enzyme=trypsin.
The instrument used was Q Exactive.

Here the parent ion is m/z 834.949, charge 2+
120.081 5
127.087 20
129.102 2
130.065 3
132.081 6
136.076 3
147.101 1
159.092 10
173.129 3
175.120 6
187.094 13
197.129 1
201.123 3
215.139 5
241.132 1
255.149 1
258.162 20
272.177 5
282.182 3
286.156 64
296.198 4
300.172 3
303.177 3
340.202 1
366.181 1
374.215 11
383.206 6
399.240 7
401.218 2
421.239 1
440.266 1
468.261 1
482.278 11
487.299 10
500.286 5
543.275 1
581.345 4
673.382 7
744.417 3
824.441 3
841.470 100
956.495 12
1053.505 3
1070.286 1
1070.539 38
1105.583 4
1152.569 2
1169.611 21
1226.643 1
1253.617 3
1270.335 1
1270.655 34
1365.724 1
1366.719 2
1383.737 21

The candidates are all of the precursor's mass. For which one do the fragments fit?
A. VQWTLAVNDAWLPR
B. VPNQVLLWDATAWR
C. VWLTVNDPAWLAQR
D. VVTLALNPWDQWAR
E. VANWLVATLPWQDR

Candidate C. Matches (b and y ions) = 1 for A, 2 for B, 17 for C, 1 for D and 1 for E.

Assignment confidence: firm, 99%
Annotation: {"159.092": "imm(W)", "173.129": "TV-CO internal", "175.120": "y1", "197.129": "LT-H2O internal", "201.123": "TV internal", "215.139": "LT internal", "258.162": "a2", "272.177": "WL-CO internal", "286.156": "b2", "300.172": "WL internal", "303.177": "y2", "374.215": "y3", "383.206": "WLT-H2O internal", "399.240": "b3", "401.218": "WLT internal", "421.239": "y7²⁺", "468.261": "PAWL internal", "482.278": "b4-H2O", "487.299": "y4", "500.286": "b4", "581.345": "b5-H2O", "673.382": "y5", "744.417": "y6", "824.441": "y7-NH3", "841.470": "y7", "956.495": "y8", "1053.505": "y9-NH3", "1070.539": "y9", "1169.611": "y10", "1270.655": "y11", "1365.724": "y12-H2O", "1366.719": "b12", "1383.737": "y12"}